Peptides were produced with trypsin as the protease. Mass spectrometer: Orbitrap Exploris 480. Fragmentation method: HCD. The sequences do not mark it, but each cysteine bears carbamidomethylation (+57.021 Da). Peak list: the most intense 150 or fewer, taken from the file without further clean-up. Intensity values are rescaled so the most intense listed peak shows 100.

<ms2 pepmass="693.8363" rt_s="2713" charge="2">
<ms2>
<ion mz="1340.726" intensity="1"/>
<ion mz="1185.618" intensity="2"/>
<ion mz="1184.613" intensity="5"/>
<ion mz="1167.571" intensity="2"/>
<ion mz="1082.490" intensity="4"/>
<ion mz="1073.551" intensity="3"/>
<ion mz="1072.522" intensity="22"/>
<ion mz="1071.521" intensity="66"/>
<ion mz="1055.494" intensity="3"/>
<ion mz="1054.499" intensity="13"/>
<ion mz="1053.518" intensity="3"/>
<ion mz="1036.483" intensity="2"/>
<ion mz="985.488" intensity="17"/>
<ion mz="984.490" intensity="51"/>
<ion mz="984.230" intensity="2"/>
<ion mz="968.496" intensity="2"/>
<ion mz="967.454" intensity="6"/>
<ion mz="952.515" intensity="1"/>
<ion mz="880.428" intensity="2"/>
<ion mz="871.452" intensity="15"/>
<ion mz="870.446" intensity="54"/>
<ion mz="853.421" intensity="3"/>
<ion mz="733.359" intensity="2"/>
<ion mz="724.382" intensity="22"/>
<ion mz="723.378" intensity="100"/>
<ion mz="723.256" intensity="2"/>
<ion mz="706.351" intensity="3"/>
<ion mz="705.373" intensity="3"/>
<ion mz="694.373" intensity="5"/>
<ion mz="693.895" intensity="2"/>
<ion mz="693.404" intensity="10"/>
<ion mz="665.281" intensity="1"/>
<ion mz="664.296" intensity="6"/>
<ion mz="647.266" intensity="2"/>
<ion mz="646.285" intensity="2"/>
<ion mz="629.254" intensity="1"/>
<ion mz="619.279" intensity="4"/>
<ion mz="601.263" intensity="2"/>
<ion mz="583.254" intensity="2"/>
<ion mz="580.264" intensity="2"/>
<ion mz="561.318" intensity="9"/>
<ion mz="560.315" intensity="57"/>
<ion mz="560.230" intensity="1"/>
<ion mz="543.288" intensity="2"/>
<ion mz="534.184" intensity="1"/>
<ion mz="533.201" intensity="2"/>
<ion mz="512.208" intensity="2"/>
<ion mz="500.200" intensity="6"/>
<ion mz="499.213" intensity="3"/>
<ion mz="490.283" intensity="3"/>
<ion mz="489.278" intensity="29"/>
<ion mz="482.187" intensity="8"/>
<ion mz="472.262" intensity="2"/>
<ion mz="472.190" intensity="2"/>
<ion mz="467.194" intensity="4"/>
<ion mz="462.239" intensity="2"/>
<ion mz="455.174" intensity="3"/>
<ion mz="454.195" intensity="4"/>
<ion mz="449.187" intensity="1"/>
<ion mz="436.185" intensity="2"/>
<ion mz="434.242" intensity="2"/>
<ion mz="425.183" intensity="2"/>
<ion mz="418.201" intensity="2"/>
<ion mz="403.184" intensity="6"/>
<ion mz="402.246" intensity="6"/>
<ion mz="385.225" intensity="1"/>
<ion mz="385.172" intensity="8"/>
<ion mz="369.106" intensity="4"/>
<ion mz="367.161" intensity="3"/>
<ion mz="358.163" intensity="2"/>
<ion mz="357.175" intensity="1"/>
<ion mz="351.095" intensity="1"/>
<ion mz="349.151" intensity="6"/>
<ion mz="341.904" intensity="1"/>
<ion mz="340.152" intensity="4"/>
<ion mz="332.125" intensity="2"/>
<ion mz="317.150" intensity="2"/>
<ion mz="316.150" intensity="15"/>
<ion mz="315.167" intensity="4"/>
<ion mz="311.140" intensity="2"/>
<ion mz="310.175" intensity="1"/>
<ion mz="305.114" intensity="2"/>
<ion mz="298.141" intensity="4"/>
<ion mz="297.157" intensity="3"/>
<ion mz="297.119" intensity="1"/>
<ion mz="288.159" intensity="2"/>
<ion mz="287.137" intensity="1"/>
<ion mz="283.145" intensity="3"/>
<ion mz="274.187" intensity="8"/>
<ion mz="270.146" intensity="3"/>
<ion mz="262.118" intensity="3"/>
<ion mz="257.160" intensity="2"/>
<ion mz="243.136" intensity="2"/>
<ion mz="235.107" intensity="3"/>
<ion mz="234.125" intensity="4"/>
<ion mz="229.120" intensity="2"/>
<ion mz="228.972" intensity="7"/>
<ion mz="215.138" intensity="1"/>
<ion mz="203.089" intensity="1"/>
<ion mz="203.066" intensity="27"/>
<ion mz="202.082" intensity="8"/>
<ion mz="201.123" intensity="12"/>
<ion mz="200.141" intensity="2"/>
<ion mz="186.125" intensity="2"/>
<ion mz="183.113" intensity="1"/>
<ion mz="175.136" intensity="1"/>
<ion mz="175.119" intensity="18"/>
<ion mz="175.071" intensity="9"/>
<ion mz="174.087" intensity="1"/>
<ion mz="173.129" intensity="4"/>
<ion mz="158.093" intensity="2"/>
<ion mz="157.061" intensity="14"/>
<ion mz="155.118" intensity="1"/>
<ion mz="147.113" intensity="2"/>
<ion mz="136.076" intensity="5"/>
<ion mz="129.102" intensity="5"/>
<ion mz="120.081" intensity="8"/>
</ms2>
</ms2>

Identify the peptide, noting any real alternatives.
SDLSNFYASQVR
Assignment confidence: 99%

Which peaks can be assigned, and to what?
120.081 [F immonium], 136.076 [Y immonium], 158.093 [y1-NH3], 173.129 [internal LS-CO], 174.087 [internal SN-CO], 175.071 [a2], 175.119 [y1], 183.113 [internal LS-H2O], 201.123 [internal LS], 202.082 [internal SN], 203.066 [b2], 229.120 [internal DL], 234.125 [internal NF-CO], 235.107 [internal YA], 257.160 [y2-NH3], 262.118 [internal NF], 274.187 [y2], 283.145 [internal FY-CO], 287.137 [internal ASQ], 297.157 [internal LSN-H2O], 298.141 [b3-H2O], 311.140 [internal FY], 315.167 [internal LSN], 316.150 [b3], 317.150 [b3 13C], 349.151 [internal SNF], 385.172 [b4-H2O], 402.246 [y3], 403.184 [b4], 425.183 [internal NFY], 489.278 [y4], 490.283 [y4 13C], 499.213 [b5-H2O], 500.200 [b5-NH3], 543.288 [y5-NH3], 560.315 [y5], 561.318 [y5 13C], 646.285 [b6-H2O], 647.266 [b6-NH3], 664.296 [b6], 705.373 [y6-H2O], 706.351 [y6-NH3], 723.378 [y6], 724.382 [y6 13C], 853.421 [y7-NH3], 870.446 [y7], 871.452 [y7 13C], 967.454 [y8-NH3], 984.490 [y8], 985.488 [y8 13C], 1053.518 [y9-H2O], 1054.499 [y9-NH3], 1055.494 [y9-NH3 13C], 1071.521 [y9], 1072.522 [y9 13C], 1167.571 [y10-NH3], 1184.613 [y10], 1185.618 [y10 13C]

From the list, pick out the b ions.
b2, b3, b4 and b6.

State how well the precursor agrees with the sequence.
The m/z should be 693.8360 in theory, so the error is +0.4 ppm.